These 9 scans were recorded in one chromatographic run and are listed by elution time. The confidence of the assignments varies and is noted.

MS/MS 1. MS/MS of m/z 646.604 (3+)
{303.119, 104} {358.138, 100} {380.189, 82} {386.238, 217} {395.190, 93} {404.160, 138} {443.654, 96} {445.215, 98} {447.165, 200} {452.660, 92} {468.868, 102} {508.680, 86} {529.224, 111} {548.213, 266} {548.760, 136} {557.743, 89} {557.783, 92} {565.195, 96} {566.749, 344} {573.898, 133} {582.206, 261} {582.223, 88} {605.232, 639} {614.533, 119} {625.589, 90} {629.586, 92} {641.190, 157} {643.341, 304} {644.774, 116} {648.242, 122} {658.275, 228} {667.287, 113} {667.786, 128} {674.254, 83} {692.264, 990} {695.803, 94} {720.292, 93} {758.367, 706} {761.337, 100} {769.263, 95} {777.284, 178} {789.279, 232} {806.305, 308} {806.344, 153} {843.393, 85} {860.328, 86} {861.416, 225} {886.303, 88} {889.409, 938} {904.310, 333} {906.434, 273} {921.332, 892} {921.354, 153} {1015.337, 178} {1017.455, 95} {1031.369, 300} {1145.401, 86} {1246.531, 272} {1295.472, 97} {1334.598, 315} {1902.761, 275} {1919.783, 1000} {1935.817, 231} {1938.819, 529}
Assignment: KTGVAGEDMQDNSGTY(+79.97)GK
Confidence in the match: very high, 99%
Alternative assignments: -
Mods: phosphorylation on Y16
Neutral mass: 1936.790 Da
Matched peaks:
{303.119, 104}(y5++) {358.138, 100}(QDN internal) {380.189, 82}(?) {386.238, 217}(b4) {395.190, 93}(?) {404.160, 138}(?) {443.654, 96}(?) {445.215, 98}(b9++) {447.165, 200}(y3) {452.660, 92}(y8-NH3++) {468.868, 102}(?) {508.680, 86}(?) {529.224, 111}(?) {548.213, 266}(y4) {548.760, 136}(?) {557.743, 89}(b11-H2O++) {557.783, 92}(?) {565.195, 96}(?) {566.749, 344}(b11++) {573.898, 133}(?) {582.206, 261}(y10-NH3++) {582.223, 88}(?) {605.232, 639}(y5) {614.533, 119}(?) {625.589, 90}(?) {629.586, 92}(?) {641.190, 157}(?) {643.341, 304}(b7) {644.774, 116}(?) {648.242, 122}(y11++) {658.275, 228}(b13-H2O++) {667.287, 113}(b13++) {667.786, 128}(b13++ isotope) {674.254, 83}(y6-H2O) {692.264, 990}(y6) {695.803, 94}(b14++) {720.292, 93}(?) {758.367, 706}(b8) {761.337, 100}(?) {769.263, 95}(?) {777.284, 178}(?) {789.279, 232}(y7-NH3) {806.305, 308}(y7) {806.344, 153}(?) {843.393, 85}(?) {860.328, 86}(?) {861.416, 225}(a9) {886.303, 88}(?) {889.409, 938}(b9) {904.310, 333}(y8-NH3) {906.434, 273}(?) {921.332, 892}(y8) {921.354, 153}(?) {1015.337, 178}(?) {1017.455, 95}(b10) {1031.369, 300}(y9-H2O) {1145.401, 86}(?) {1246.531, 272}(b12) {1295.472, 97}(y11) {1334.598, 315}(?) {1902.761, 275}(?) {1919.783, 1000}(?) {1935.817, 231}(?) {1938.819, 529}(?)

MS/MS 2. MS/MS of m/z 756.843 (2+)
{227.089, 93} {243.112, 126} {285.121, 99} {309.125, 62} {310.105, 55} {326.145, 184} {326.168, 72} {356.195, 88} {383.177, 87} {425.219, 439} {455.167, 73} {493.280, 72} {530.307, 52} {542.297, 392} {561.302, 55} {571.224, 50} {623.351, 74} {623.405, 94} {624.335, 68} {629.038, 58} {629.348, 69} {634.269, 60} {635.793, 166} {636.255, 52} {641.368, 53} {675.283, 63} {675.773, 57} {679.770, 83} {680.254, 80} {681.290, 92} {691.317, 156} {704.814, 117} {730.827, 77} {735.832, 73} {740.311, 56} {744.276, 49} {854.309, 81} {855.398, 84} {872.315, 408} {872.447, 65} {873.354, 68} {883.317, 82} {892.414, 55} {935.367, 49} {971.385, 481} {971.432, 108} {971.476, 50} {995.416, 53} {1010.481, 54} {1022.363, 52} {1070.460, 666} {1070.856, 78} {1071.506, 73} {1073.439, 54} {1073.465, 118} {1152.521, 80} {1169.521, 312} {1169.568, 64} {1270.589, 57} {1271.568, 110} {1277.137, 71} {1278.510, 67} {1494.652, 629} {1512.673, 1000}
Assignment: NQTVVVEY(+79.97)THDK
Confidence in the match: high, 90%
Alternative assignments: -
Mods: phosphorylation on Y8
Neutral mass: 1511.671 Da
Matched peaks:
{227.089, 93}(?) {243.112, 126}(b2) {285.121, 99}(?) {309.125, 62}(?) {310.105, 55}(?) {326.145, 184}(b3-H2O) {326.168, 72}(?) {356.195, 88}(?) {383.177, 87}(?) {425.219, 439}(b4-H2O) {455.167, 73}(?) {493.280, 72}(?) {530.307, 52}(?) {542.297, 392}(b5) {561.302, 55}(?) {571.224, 50}(?) {623.351, 74}(b6-H2O) {623.405, 94}(?) {624.335, 68}(b6-NH3) {629.038, 58}(?) {629.348, 69}(?) {634.269, 60}(?) {635.793, 166}(y10++) {636.255, 52}(?) {641.368, 53}(b6) {675.283, 63}(b11-NH3++) {675.773, 57}(?) {679.770, 83}(?) {680.254, 80}(?) {681.290, 92}(?) {691.317, 156}(y11-NH3++) {704.814, 117}(?) {730.827, 77}(?) {735.832, 73}(?) {740.311, 56}(?) {744.276, 49}(?) {854.309, 81}(y6-H2O) {855.398, 84}(?) {872.315, 408}(y6) {872.447, 65}(?) {873.354, 68}(?) {883.317, 82}(?) {892.414, 55}(?) {935.367, 49}(?) {971.385, 481}(y7) {971.432, 108}(?) {971.476, 50}(?) {995.416, 53}(b8-H2O) {1010.481, 54}(?) {1022.363, 52}(?) {1070.460, 666}(y8) {1070.856, 78}(?) {1071.506, 73}(?) {1073.439, 54}(?) {1073.465, 118}(?) {1152.521, 80}(?) {1169.521, 312}(y9) {1169.568, 64}(?) {1270.589, 57}(y10) {1271.568, 110}(?) {1277.137, 71}(?) {1278.510, 67}(?) {1494.652, 629}(?) {1512.673, 1000}(precursor)

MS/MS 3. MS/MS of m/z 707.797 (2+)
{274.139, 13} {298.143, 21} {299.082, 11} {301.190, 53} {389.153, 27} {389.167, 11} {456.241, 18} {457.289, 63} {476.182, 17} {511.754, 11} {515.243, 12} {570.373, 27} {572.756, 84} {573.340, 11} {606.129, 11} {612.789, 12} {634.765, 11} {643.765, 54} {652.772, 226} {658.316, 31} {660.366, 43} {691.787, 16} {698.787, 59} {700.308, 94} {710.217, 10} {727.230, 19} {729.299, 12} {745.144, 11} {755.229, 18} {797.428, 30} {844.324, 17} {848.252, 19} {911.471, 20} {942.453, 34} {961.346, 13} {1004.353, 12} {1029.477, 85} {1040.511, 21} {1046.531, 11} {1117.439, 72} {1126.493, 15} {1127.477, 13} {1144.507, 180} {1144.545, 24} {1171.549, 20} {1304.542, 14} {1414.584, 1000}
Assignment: Y(+79.97)MENHSIEGVR
Confidence in the match: high, 90%
Alternative assignments: -
Mods: phosphorylation on Y1
Neutral mass: 1413.579 Da
Matched peaks:
{274.139, 13}(?) {298.143, 21}(?) {299.082, 11}(?) {301.190, 53}(?) {389.153, 27}(?) {389.167, 11}(?) {456.241, 18}(y8++) {457.289, 63}(?) {476.182, 17}(?) {511.754, 11}(y9-H2O++) {515.243, 12}(?) {570.373, 27}(?) {572.756, 84}(?) {573.340, 11}(y5) {606.129, 11}(?) {612.789, 12}(?) {634.765, 11}(?) {643.765, 54}(?) {652.772, 226}(?) {658.316, 31}(?) {660.366, 43}(y6) {691.787, 16}(?) {698.787, 59}(precursor-H2O++) {700.308, 94}(?) {710.217, 10}(?) {727.230, 19}(a5) {729.299, 12}(?) {745.144, 11}(?) {755.229, 18}(b5) {797.428, 30}(y7) {844.324, 17}(?) {848.252, 19}(?) {911.471, 20}(y8) {942.453, 34}(?) {961.346, 13}(?) {1004.353, 12}(?) {1029.477, 85}(?) {1040.511, 21}(y9) {1046.531, 11}(?) {1117.439, 72}(?) {1126.493, 15}(?) {1127.477, 13}(?) {1144.507, 180}(?) {1144.545, 24}(?) {1171.549, 20}(y10) {1304.542, 14}(?) {1414.584, 1000}(precursor)

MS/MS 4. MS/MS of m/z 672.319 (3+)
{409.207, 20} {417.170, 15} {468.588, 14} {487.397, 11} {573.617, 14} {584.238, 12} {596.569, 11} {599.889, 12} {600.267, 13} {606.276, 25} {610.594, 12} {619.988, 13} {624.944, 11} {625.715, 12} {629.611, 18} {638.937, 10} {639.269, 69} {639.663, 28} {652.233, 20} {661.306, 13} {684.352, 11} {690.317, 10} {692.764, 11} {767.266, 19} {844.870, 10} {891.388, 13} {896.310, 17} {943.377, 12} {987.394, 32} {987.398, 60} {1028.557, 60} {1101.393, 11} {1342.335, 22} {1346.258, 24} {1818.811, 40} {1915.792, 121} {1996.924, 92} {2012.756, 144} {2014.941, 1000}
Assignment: KPTS(+79.97)PVKPIPQNTEY(+79.97)R
Confidence in the match: low, 55%
Alternative assignments: KPTS(+79.97)PVKPIPQNT(+79.97)EYR, very low, 35%
Neutral mass: 2013.935 Da
Matched peaks, assuming the first:
{409.207, 20}(?) {417.170, 15}(?) {468.588, 14}(?) {487.397, 11}(?) {573.617, 14}(?) {584.238, 12}(?) {596.569, 11}(?) {599.889, 12}(?) {600.267, 13}(?) {606.276, 25}(?) {610.594, 12}(?) {619.988, 13}(?) {624.944, 11}(?) {625.715, 12}(?) {629.611, 18}(y15+++) {638.937, 10}(?) {639.269, 69}(?) {639.663, 28}(?) {652.233, 20}(?) {661.306, 13}(?) {684.352, 11}(b12++) {690.317, 10}(b6) {692.764, 11}(?) {767.266, 19}(?) {844.870, 10}(y13++) {891.388, 13}(?) {896.310, 17}(?) {943.377, 12}(?) {987.394, 32}(y7) {987.398, 60}(?) {1028.557, 60}(b9) {1101.393, 11}(?) {1342.335, 22}(?) {1346.258, 24}(?) {1818.811, 40}(?) {1915.792, 121}(?) {1996.924, 92}(?) {2012.756, 144}(?) {2014.941, 1000}(?)

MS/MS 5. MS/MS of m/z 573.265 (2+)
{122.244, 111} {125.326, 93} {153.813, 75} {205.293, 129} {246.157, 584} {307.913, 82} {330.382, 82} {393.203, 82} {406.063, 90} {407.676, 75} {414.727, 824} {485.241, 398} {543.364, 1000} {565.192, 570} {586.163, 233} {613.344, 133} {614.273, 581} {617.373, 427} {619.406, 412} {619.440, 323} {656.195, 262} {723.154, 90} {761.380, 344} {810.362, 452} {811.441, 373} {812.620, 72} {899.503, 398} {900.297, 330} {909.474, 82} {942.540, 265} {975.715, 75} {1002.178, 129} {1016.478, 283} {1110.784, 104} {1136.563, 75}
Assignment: ETY(+79.97)EALLAR
Confidence in the match: moderate, 75%
Alternative assignments: ET(+79.97)YEALLAR, very low, 15%
Neutral mass: 1144.515 Da
Matched peaks, assuming the first:
{122.244, 111}(?) {125.326, 93}(?) {153.813, 75}(?) {205.293, 129}(?) {246.157, 584}(y2) {307.913, 82}(?) {330.382, 82}(?) {393.203, 82}(?) {406.063, 90}(?) {407.676, 75}(?) {414.727, 824}(?) {485.241, 398}(?) {543.364, 1000}(y5) {565.192, 570}(?) {586.163, 233}(?) {613.344, 133}(?) {614.273, 581}(?) {617.373, 427}(?) {619.406, 412}(?) {619.440, 323}(?) {656.195, 262}(b5-H2O) {723.154, 90}(?) {761.380, 344}(?) {810.362, 452}(?) {811.441, 373}(?) {812.620, 72}(?) {899.503, 398}(?) {900.297, 330}(?) {909.474, 82}(?) {942.540, 265}(?) {975.715, 75}(?) {1002.178, 129}(?) {1016.478, 283}(y8) {1110.784, 104}(?) {1136.563, 75}(?)

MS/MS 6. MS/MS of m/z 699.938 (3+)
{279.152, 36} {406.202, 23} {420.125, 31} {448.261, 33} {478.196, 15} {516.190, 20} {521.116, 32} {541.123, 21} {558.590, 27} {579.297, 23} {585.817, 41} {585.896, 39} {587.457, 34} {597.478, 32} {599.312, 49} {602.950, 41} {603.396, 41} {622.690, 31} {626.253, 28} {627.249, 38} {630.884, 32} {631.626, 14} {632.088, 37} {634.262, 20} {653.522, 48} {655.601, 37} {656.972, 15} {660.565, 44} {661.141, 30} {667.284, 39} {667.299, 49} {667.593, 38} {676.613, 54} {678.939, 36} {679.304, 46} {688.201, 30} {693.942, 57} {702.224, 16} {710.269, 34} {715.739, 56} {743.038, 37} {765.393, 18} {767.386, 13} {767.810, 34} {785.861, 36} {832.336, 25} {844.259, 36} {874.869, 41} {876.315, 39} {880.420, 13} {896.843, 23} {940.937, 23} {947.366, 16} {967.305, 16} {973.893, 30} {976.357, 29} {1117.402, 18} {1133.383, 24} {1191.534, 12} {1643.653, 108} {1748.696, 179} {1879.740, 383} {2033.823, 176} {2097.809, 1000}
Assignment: AM(+15.99)MSQSGHEY(+79.97)DPINYMK
Confidence in the match: high, 85%
Alternative assignments: -
Mods: oxidation on M2 and phosphorylation on Y10
Neutral mass: 2096.792 Da
Matched peaks:
{279.152, 36}(?) {406.202, 23}(?) {420.125, 31}(?) {448.261, 33}(?) {478.196, 15}(?) {516.190, 20}(?) {521.116, 32}(?) {541.123, 21}(?) {558.590, 27}(?) {579.297, 23}(?) {585.817, 41}(?) {585.896, 39}(?) {587.457, 34}(?) {597.478, 32}(?) {599.312, 49}(?) {602.950, 41}(?) {603.396, 41}(?) {622.690, 31}(?) {626.253, 28}(?) {627.249, 38}(y15+++) {630.884, 32}(?) {631.626, 14}(?) {632.088, 37}(?) {634.262, 20}(?) {653.522, 48}(?) {655.601, 37}(?) {656.972, 15}(?) {660.565, 44}(?) {661.141, 30}(?) {667.284, 39}(precursor-H3PO4+++) {667.299, 49}(?) {667.593, 38}(?) {676.613, 54}(?) {678.939, 36}(?) {679.304, 46}(?) {688.201, 30}(?) {693.942, 57}(precursor-H2O+++) {702.224, 16}(?) {710.269, 34}(?) {715.739, 56}(b12++) {743.038, 37}(?) {765.393, 18}(y6) {767.386, 13}(?) {767.810, 34}(?) {785.861, 36}(?) {832.336, 25}(?) {844.259, 36}(?) {874.869, 41}(?) {876.315, 39}(?) {880.420, 13}(y7) {896.843, 23}(?) {940.937, 23}(?) {947.366, 16}(?) {967.305, 16}(?) {973.893, 30}(?) {976.357, 29}(b16++) {1117.402, 18}(?) {1133.383, 24}(?) {1191.534, 12}(?) {1643.653, 108}(y13-H2O) {1748.696, 179}(y14) {1879.740, 383}(y15) {2033.823, 176}(?) {2097.809, 1000}(precursor)

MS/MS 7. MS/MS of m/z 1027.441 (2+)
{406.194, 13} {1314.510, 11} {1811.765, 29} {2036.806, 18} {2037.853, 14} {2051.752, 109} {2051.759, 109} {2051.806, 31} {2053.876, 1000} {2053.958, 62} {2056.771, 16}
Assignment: LEYNY(+79.97)NSHNVYIMADK
Confidence in the match: low, 40%
Alternative assignments: LEYNYNS(+79.97)HNVYIMADK, very low, 10%; LEY(+79.97)NYNSHNVYIMADK, very low, 5%
Neutral mass: 2052.867 Da
Matched peaks, assuming the first:
{406.194, 13}(b3) {1314.510, 11}(b10) {1811.765, 29}(y14) {2036.806, 18}(?) {2037.853, 14}(?) {2051.752, 109}(?) {2051.759, 109}(?) {2051.806, 31}(?) {2053.876, 1000}(precursor) {2053.958, 62}(?) {2056.771, 16}(?)

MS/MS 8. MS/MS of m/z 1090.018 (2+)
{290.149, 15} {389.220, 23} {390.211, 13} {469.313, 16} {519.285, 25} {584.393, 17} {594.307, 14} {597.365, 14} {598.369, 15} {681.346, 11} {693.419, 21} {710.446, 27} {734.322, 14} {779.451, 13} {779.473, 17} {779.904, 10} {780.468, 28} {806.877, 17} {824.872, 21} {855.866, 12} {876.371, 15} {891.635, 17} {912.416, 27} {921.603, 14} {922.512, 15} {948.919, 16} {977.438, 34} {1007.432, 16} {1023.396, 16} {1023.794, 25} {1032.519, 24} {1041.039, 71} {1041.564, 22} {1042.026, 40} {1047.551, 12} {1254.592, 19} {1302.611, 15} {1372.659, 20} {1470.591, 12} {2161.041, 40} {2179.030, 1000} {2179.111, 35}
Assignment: ILEIQLS(+79.97)PAQNASSEEVDR
Confidence in the match: moderate, 75%
Alternative assignments: ILEIQLSPAQNASS(+79.97)EEVDR, very low, 10%; ILEIQLSPAQNAS(+79.97)SEEVDR, very low, 10%
Neutral mass: 2178.021 Da
Matched peaks, assuming the first:
{290.149, 15}(y2) {389.220, 23}(y3) {390.211, 13}(?) {469.313, 16}(b4) {519.285, 25}(?) {584.393, 17}(?) {594.307, 14}(?) {597.365, 14}(b5) {598.369, 15}(?) {681.346, 11}(?) {693.419, 21}(b6-NH3) {710.446, 27}(b6) {734.322, 14}(y6) {779.451, 13}(?) {779.473, 17}(b7-H3PO4) {779.904, 10}(?) {780.468, 28}(?) {806.877, 17}(y15-H3PO4++) {824.872, 21}(?) {855.866, 12}(y15++) {876.371, 15}(?) {891.635, 17}(?) {912.416, 27}(y16++) {921.603, 14}(?) {922.512, 15}(?) {948.919, 16}(?) {977.438, 34}(?) {1007.432, 16}(?) {1023.396, 16}(?) {1023.794, 25}(?) {1032.519, 24}(?) {1041.039, 71}(precursor-H3PO4++) {1041.564, 22}(?) {1042.026, 40}(?) {1047.551, 12}(?) {1254.592, 19}(?) {1302.611, 15}(y12) {1372.659, 20}(?) {1470.591, 12}(?) {2161.041, 40}(?) {2179.030, 1000}(precursor) {2179.111, 35}(?)

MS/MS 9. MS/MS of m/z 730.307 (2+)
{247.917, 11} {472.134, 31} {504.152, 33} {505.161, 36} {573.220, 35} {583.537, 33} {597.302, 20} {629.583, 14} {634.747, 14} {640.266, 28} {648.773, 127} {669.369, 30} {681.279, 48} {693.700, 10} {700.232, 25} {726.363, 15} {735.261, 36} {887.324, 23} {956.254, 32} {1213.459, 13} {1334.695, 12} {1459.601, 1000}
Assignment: YPY(+79.97)MVEWYTK
Confidence in the match: high, 90%
Alternative assignments: -
Mods: phosphorylation on Y3
Neutral mass: 1458.599 Da
Matched peaks:
{247.917, 11}(?) {472.134, 31}(?) {504.152, 33}(b3) {505.161, 36}(?) {573.220, 35}(?) {583.537, 33}(?) {597.302, 20}(y4) {629.583, 14}(?) {634.747, 14}(?) {640.266, 28}(y9-NH3++) {648.773, 127}(y9++) {669.369, 30}(?) {681.279, 48}(?) {693.700, 10}(?) {700.232, 25}(?) {726.363, 15}(?) {735.261, 36}(?) {887.324, 23}(?) {956.254, 32}(?) {1213.459, 13}(?) {1334.695, 12}(?) {1459.601, 1000}(precursor)

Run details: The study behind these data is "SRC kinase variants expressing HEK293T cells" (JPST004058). The sample material stems from Homo sapiens. Conditions of this sample: strain: HEK293T; material: cell lysate; extract: TiO2 phosphopeptide enrichment. The peptides result from digestion with trypsin.